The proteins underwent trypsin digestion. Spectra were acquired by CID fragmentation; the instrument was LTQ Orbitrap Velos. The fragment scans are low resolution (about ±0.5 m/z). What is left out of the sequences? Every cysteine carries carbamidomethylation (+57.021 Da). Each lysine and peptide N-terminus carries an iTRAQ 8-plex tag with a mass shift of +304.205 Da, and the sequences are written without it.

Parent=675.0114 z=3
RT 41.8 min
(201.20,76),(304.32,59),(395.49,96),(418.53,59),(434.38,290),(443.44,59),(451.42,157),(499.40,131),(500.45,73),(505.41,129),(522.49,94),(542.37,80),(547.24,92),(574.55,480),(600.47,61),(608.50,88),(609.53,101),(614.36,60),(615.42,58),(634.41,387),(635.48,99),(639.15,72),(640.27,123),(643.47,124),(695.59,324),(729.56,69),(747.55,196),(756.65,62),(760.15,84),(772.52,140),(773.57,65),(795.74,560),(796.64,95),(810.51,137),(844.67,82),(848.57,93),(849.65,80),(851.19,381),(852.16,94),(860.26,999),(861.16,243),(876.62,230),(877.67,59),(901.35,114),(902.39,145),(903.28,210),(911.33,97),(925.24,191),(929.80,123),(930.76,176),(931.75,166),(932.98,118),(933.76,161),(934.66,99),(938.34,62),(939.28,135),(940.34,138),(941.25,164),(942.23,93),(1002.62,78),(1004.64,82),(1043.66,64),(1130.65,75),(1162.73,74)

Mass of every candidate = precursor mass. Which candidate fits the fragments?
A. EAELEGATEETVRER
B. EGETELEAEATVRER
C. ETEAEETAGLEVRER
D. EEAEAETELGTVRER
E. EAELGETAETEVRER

EAELEGATEETVRER, option A. For the b and y ions, the match counts are 16 for A, 6 for B, 6 for C, 7 for D and 13 for E.

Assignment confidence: 99%
Peaks accounted for: {"y2": 304.32, "y6++": 395.49, "b1": 434.38, "y3-NH3": 443.44, "b2": 505.41, "y4-NH3": 542.37, "y10++": 574.55, "b3": 634.41, "b3 13C": 635.48, "y11++": 639.15, "y5-NH3": 643.47, "y12++": 695.59, "b4-H2O": 729.56, "b4": 747.55, "y13++": 760.15, "y6-NH3": 772.52, "y14++": 795.74, "a5": 848.57, "b13++": 860.26, "b5": 876.62, "b5 13C": 877.67, "b14++": 925.24, "y8-NH3": 1002.62, "b7": 1004.64, "y10-NH3": 1130.65}